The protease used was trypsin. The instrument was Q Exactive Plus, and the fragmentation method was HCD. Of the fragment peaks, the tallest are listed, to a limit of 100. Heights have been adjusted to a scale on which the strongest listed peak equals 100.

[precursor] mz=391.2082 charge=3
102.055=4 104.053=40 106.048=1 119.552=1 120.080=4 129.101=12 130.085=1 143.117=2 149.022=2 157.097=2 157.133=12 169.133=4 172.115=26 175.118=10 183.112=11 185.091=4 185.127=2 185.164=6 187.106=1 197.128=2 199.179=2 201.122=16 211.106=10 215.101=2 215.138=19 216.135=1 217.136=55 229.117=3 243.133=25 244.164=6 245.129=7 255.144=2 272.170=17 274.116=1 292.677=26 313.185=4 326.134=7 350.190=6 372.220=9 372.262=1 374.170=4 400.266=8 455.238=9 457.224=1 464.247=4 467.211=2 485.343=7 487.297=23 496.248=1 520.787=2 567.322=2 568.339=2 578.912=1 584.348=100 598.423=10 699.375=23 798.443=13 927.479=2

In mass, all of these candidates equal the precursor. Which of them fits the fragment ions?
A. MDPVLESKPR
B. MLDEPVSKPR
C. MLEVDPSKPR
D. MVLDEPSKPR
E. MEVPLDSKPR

Candidate C. Totals of matched b and y ions: 5 for A, 8 for B, 14 for C, 7 for D and 5 for E.

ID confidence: 0.99
Peak labels:
| m/z | ion |
|---|---|
| 584.348 | y5 |
| 217.136 | a2 |
| 104.053 | M immonium |
| 292.677 | y5++ |
| 243.133 | internal-LE |
| 699.375 | y6 |
| 487.297 | y4 |
| 215.138 | internal-LE-CO |
| 272.170 | y2 |
| 201.122 | internal-EV-CO |
| 798.443 | y7 |
| 175.118 | y1 |
| 211.106 | internal-EV-H2O |
| 400.266 | y3 |
| 245.129 | b2 |
| 350.190 | y6++ |
| 374.170 | b3 |
| 102.055 | E immonium |
| 313.185 | internal-PSK |
| 464.247 | y8++ |
| 185.091 | internal-PS |
| 229.117 | internal-EV |
| 927.479 | y8 |
| 157.097 | internal-PS-CO |
| 215.101 | internal-VD |
| 567.322 | y5-NH3 |
| 255.144 | y2-NH3 |
| 520.787 | y9++ |
| 187.106 | internal-VD-CO |
| 457.224 | internal-LEVD |
| 216.135 | internal-SK |